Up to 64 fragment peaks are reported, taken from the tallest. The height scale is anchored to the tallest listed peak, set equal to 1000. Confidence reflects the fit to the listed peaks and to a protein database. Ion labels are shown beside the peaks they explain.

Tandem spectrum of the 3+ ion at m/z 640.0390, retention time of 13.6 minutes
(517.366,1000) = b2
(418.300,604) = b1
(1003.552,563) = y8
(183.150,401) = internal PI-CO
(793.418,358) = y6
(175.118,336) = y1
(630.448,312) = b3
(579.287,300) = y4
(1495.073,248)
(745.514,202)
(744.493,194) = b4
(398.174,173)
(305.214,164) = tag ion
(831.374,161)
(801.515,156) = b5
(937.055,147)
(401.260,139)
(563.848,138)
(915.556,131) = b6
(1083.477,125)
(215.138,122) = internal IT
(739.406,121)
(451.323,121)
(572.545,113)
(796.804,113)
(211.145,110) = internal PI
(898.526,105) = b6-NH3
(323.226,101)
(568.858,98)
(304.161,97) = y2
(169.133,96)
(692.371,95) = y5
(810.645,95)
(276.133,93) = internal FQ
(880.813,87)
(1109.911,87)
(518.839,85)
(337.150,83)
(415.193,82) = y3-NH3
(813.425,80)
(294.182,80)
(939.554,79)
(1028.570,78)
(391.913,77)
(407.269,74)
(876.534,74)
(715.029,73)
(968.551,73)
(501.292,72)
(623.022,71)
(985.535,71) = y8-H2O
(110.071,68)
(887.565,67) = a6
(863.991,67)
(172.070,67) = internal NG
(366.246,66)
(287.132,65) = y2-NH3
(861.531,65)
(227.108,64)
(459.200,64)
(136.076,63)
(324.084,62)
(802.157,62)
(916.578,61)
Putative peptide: (+304.21)-LVINGNPITIFQER [99%]
Modified residues: a TMTpro tag on the N-terminus | Chemical formula: C81[13C]7H145N21[15N]2O24 | Monoisotopic mass: 1917.1008 Da | Error: -3.0 ppm | Intensity explained: 58% | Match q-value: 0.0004 | Species: Homo sapiens | Neutral mass: 1917.095 Da | Residues whose order the peaks leave open: P7-I8, F11-Q12

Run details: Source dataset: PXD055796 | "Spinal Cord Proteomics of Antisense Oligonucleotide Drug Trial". Sample from Homo sapiens. Urea lysis, LysC/trypsin digestion, HLB desalting, TMT labelling with a pooled internal standard per batch, high-pH reversed-phase offline fractionation, nano C18 180-min gradient, data-dependent HCD MS/MS on Orbitrap Astral. Sample conditions: run type: fraction series; material: spinal cord tissue; extract: high-pH reversed-phase peptide fraction; fraction: 58. Peptides were produced with trypsin as the protease. The mass spectrometer used was Orbitrap Astral, with HCD as the fragmentation method.